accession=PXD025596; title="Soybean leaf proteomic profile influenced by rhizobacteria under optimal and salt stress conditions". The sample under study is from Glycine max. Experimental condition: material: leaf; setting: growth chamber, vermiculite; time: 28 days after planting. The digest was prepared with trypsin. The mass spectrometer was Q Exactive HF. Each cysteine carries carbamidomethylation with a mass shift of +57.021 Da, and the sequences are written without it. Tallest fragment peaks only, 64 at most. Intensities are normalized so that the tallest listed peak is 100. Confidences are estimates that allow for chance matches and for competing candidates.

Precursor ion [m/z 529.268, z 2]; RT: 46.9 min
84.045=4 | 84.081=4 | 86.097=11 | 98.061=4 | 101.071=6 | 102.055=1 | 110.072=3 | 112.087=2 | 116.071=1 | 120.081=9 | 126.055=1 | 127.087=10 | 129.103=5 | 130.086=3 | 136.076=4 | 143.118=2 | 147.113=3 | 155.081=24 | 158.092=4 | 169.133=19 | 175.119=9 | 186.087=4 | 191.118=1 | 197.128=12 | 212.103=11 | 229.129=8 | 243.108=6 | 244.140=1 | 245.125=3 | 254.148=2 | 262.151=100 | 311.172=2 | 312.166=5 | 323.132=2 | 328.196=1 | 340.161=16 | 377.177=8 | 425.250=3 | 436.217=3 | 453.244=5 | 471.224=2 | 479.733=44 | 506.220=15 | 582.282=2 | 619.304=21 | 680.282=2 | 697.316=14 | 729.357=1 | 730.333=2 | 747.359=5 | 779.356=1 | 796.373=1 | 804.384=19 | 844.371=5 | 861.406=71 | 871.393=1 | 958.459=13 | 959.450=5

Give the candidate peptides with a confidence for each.
VPGGQLEDSR
How sure: secure, 99%

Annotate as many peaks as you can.
84.045 → imm. E-H2O
86.097 → imm. L/I
101.071 → imm. Q
102.055 → imm. E
112.087 → imm. R-NH3
127.087 → int(PG-CO)
155.081 → int(PG)
158.092 → y1-NH3+
169.133 → a2+
175.119 → y1+
186.087 → int(GQ)
197.128 → b2+
212.103 → int(PGG)
243.108 → int(GGQ)
244.140 → y2-H2O+
245.125 → y2-NH3+
254.148 → b3+
262.151 → y2+
311.172 → b4+
340.161 → int(PGGQ)
377.177 → y3+
453.244 → int(PGGQL)
471.224 → y9-NH3++
479.733 → y9++
506.220 → y4+
619.304 → y5+
729.357 → y6-H2O+
730.333 → y6-NH3+
747.359 → y6+
779.356 → b8-NH3+
804.384 → y7+
844.371 → y8-NH3+
861.406 → y8+
958.459 → y9+

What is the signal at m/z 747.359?
Peak at m/z 747.359, assigned y6+: the last 6 residues (QLEDSR), charge 1+.

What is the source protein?
T-complex protein 1 subunit gamma (LOC100778141, I1NIE7), residues 203 to 212; number of other genes with the same peptide: 3.